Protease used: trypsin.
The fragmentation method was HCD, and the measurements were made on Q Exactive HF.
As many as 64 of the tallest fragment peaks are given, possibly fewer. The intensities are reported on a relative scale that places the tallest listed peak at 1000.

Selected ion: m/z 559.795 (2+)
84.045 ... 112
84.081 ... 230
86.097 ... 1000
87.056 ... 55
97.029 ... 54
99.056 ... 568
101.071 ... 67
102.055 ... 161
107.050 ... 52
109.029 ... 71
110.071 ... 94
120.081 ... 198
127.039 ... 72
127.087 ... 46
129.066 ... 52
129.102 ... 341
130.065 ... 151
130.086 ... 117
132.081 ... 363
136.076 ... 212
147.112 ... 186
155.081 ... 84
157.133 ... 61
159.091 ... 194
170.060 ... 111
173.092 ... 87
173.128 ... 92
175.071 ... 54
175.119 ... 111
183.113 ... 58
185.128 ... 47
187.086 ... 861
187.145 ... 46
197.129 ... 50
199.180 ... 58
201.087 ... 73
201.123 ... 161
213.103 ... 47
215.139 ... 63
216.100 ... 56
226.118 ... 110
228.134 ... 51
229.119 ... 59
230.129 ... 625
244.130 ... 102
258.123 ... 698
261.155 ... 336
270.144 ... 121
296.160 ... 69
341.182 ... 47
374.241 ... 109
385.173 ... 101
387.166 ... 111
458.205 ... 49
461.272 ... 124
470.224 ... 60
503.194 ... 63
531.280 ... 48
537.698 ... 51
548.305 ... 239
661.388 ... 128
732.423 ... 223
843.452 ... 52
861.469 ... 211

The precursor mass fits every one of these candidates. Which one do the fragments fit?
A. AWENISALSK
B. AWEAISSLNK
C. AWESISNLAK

B, namely AWEAISSLNK. The b and y ion matches total 5 for A, 11 for B and 5 for C.

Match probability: 99%
Assignments: 84.045 E-H2O immonium, 84.081 K-NH3 immonium, 86.097 L/I immonium, 87.056 N immonium, 102.055 E immonium, 129.102 y1-H2O, 130.086 y1-NH3, 147.112 y1, 157.133 int AI-CO, 159.091 W immonium, 173.092 int EA-CO, 173.128 int IS-CO, 175.071 int SS, 183.113 int IS-H2O, 185.128 int AI, 201.087 int EA, 201.123 int IS, 228.134 int LN, 230.129 a2, 244.130 y2-NH3, 258.123 b2, 261.155 y2, 374.241 y3, 387.166 b3, 458.205 b4, 461.272 y4, 531.280 y5-NH3, 548.305 y5, 661.388 y6, 732.423 y7, 843.452 y8-H2O, 861.469 y8